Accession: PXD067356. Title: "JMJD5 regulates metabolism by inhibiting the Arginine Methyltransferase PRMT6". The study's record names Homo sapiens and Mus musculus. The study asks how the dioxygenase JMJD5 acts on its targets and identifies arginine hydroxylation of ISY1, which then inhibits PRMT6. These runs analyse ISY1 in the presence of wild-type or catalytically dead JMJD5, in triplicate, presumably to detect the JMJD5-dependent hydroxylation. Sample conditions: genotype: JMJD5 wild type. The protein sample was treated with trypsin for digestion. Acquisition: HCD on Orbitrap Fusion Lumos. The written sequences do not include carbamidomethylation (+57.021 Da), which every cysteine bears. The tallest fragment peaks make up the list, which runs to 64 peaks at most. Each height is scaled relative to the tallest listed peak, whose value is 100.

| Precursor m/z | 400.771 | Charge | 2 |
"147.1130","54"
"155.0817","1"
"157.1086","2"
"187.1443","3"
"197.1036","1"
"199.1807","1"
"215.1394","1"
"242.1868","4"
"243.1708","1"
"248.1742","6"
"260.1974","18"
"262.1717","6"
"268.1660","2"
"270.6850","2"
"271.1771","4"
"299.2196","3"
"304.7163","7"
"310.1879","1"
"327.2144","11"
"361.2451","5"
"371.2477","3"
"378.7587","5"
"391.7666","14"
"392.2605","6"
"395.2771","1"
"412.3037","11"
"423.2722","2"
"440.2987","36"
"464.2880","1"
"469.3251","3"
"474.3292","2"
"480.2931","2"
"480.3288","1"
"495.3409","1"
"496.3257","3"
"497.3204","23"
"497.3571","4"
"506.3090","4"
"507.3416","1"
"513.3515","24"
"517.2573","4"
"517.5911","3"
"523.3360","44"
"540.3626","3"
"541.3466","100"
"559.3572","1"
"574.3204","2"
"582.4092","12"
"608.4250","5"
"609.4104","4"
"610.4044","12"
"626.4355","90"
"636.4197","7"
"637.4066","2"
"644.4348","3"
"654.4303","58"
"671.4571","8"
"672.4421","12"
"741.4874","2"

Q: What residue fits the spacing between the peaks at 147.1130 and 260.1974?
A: Gap 113.0844: leucine or isoleucine (L/I), residue mass 113.0841.

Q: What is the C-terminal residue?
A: Lysine, i.e. K.

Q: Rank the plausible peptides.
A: RGILTLK
Assignment confidence: 0.99

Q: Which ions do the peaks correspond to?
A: 541.35: b5, 626.44: a6, 654.43: b6, 147.11: y1, 523.34: b5-H2O, 440.30: b4, 513.35: a5, 260.20: y2, 391.77: prec-H2O(2+), 327.21: b3, 412.30: a4, 636.42: b6-H2O, 262.17: b5-H2O(2+), 392.26: prec-NH3(2+), 361.25: y3, 271.18: b5(2+), 242.19: y2-H2O, 299.22: a3, 644.43: y6, 187.14: int. LT-CO, 637.41: b6-NH3, 423.27: b4-NH3, 474.33: y4, 215.14: int. LT, 243.17: y2-NH3, 197.10: b2-NH3, 310.19: b3-NH3